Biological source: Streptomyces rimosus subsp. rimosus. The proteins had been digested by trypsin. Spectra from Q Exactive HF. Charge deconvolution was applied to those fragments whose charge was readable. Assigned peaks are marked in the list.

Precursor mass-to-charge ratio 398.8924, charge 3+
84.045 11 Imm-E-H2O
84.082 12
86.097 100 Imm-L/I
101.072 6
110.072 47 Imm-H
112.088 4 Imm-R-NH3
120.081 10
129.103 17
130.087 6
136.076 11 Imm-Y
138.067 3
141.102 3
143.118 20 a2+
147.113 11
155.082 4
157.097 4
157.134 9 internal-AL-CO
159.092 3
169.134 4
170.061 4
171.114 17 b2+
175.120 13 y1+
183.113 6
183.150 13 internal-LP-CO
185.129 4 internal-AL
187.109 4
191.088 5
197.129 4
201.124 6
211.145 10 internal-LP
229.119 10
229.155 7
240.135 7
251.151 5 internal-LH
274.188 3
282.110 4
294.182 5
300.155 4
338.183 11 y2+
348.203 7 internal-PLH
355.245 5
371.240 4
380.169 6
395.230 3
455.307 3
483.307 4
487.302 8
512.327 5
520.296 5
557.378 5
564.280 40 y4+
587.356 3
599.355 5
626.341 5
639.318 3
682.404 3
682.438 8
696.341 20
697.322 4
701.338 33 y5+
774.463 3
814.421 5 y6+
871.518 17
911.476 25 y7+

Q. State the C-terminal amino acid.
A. Arginine [R].

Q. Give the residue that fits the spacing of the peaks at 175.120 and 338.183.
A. The distance between the peaks is 163.063, which fits the residue mass of tyrosine (Y), 163.063.

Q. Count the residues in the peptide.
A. 10 residues.

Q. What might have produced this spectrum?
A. VALPLHPEYR (high, 99%)

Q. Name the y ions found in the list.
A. y1, y2, y4, y5, y6 and y7.